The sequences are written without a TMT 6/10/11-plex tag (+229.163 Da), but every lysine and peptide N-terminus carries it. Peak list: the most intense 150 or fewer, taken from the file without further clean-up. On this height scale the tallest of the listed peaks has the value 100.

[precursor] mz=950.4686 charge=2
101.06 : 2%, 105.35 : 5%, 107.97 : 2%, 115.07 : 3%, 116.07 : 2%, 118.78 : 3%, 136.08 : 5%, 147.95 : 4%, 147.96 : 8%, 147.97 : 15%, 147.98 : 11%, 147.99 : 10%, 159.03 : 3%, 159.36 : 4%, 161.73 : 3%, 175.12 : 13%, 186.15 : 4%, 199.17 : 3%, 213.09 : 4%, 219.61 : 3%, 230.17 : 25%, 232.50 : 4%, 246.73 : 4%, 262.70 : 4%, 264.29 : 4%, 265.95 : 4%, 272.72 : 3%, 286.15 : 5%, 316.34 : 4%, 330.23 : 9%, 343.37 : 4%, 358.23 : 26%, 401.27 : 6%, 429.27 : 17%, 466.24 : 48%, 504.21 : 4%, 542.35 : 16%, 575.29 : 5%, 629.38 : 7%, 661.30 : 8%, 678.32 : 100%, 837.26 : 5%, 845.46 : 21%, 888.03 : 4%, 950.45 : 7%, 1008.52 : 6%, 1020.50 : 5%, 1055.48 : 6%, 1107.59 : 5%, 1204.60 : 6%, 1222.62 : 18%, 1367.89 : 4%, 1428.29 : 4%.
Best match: QALSTDYVDPDYQR, high
Mods: only the fixed ones
Molecular formula: C80[13C]4H127N20[15N]O29
Calculated mass: 1898.9213 Da
Precursor error: +0.7 ppm
Explained intensity: 70%
Bonds covered: 10 of 13
Peak labels: 136.08 is imm(Y), 175.12 is y1, 213.09 is DP internal, 230.17 is whole tag, 286.15 is y2-NH3, 330.23 is a1, 358.23 is b1, 401.27 is a2, 429.27 is b2, 466.24 is y3, 504.21 is PDYQ internal, 542.35 is b3, 629.38 is b4, 661.30 is y5-NH3, 678.32 is y5, 845.46 is b6, 1008.52 is b7, 1055.48 is y8, 1107.59 is b8, 1204.60 is b9-H2O, 1222.62 is b9

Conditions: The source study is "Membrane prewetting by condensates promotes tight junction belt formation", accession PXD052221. The biological source of the sample is Canis lupus familiaris. Time-resolved APEX2 proximity proteomics of ZO-1 in MDCK-II cells after a calcium switch, to follow how tight junction composition changes during belt assembly. Samples are compared with the calcium-depleted state (time zero) using TMT10plex labelling. The sample: strain: MDCK-II. Protein cleavage by trypsin. Data were collected on Orbitrap Fusion Lumos.